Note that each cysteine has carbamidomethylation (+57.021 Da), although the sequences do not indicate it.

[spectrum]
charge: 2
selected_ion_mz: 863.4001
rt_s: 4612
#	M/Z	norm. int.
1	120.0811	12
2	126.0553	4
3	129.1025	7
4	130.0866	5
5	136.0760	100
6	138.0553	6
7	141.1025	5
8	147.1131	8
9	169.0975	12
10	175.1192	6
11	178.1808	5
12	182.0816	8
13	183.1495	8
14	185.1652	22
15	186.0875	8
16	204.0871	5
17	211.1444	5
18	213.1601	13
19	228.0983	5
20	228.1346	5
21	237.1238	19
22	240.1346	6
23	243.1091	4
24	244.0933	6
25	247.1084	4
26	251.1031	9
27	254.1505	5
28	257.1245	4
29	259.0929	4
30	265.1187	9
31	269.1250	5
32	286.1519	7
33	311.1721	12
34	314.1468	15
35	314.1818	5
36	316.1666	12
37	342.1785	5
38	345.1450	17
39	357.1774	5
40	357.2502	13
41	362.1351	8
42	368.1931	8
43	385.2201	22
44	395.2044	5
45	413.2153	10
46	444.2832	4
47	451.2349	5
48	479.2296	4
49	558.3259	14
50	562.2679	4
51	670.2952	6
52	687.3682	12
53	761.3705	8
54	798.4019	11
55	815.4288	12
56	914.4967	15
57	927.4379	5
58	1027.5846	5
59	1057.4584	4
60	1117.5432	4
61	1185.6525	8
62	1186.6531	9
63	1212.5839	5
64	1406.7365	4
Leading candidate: IVSSASTDLQDYTYY - moderate
Neutral mass: 1724.786 Da
What each peak is:
| m/z | ion |
|---|---|
| 136.0760 | Y immonium |
| 182.0816 | y1 |
| 185.1652 | a2 |
| 213.1601 | b2 |
| 345.1450 | y2 |
| 357.1774 | int. DLQ |
| 761.3705 | b8 |
| 1117.5432 | b11 |

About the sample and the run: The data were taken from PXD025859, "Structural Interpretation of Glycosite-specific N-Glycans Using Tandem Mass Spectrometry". Sample details: organism: Mus musculus; material: brain; treatment: hexosaminidase. Digestion was done with trypsin. The peptide ions were fragmented by HCD; the mass spectrometer was Orbitrap Fusion Lumos.